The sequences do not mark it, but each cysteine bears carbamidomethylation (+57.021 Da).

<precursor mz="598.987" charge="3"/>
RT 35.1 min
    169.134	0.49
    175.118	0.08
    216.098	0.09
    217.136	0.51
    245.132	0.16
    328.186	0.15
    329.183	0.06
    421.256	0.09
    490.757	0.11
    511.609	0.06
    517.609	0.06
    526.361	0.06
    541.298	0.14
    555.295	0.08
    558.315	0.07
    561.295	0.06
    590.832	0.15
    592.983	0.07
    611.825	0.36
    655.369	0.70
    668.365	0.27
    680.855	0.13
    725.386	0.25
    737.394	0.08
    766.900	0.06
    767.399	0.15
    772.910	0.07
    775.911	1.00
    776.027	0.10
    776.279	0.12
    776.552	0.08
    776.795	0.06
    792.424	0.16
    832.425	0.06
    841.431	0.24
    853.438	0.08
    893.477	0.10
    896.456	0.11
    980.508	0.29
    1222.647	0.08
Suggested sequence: LMTNLK[GG]STHPHFVR
P(correct): 0.99
Modifications: a diglycine remnant of ubiquitin on K6 | Formula: C79H127N25O21S | Explained intensity: 75% | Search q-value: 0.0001
Fragment matches: 175.118 -> y1 | 216.098 -> int TN | 217.136 -> a2 | 245.132 -> b2 | 328.186 -> y5^2 | 329.183 -> int TNL | 421.256 -> y3 | 490.757 -> y8^2 | 517.609 -> y12^3 | 555.295 -> b5-H2O | 558.315 -> y4 | 561.295 -> y13^3 | 592.983 -> precursor-H2O^3 | 611.825 -> y9^2 | 655.369 -> y5 | 668.365 -> y10^2 | 725.386 -> y11^2 | 766.900 -> y12-H2O^2 | 767.399 -> y12-NH3^2 | 775.911 -> y12^2 | 792.424 -> y6 | 832.425 -> y13-H2O^2 | 841.431 -> y13^2 | 893.477 -> y7 | 980.508 -> y8 | 1222.647 -> y9

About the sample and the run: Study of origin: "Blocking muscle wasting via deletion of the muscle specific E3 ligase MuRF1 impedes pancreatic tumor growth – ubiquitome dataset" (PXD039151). Sample origin: Mus musculus. Digested with trypsin. Fragmentation by HCD; spectra measured on Orbitrap Fusion Lumos.